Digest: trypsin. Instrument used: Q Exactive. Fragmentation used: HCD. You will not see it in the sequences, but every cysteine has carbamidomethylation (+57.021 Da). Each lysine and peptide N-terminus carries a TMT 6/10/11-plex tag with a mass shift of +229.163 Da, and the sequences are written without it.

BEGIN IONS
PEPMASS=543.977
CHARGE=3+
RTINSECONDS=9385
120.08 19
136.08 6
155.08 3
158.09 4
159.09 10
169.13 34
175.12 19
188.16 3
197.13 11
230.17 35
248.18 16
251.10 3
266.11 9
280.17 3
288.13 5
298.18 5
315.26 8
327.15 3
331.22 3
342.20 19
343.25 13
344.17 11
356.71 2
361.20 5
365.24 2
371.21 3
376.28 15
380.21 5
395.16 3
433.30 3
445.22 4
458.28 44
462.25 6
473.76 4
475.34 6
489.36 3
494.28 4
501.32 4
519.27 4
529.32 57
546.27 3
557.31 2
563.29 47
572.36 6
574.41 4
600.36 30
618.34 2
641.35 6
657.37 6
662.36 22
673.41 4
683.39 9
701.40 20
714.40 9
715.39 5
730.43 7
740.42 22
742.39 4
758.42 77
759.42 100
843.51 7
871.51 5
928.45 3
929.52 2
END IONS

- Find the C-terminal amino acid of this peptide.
  That is arginine (R).

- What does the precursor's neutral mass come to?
  A neutral mass of 1628.909 Da follows from (m/z − 1.00728) × 3.

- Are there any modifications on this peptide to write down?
  Negative.

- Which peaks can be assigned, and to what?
  y1 at 175.12 | y2 at 361.20 | y3 at 462.25 | y4 at 563.29 | y5 at 662.36 | y6 at 759.42 | y6²⁺ at 380.21 | y8 at 929.52 | b1 at 343.25 | b2 at 458.28 | b3 at 529.32 | b4 at 600.36 | b5 at 701.40 | b6 at 758.42 | b7 at 871.51 | y1-NH3 at 158.09 | y2-NH3 at 344.17 | y3-NH3 at 445.22 | y4-NH3 at 546.27 | y6-NH3 at 742.39 | y6-H2O²⁺ at 371.21 | b5-H2O at 683.39 | b6-H2O at 740.42 | a1 at 315.26 | a3 at 501.32 | a4 at 572.36 | a5 at 673.41 | a6 at 730.43 | a7 at 843.51 | internal PV-CO at 169.13 | internal PV at 197.13 | internal PVT-H2O at 280.17 | internal TW at 288.13 | internal PVT at 298.18 | W immonium at 159.09 | cleaved tag at 230.17

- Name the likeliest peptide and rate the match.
  IDAATGIPVTTWR
Confidence: 0.99

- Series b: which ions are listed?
  b1, b2, b3, b4, b5, b6 and b7.

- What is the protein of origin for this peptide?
  Fermitin family homolog 1 (FERMT1, Q9BQL6), residues 593 to 605.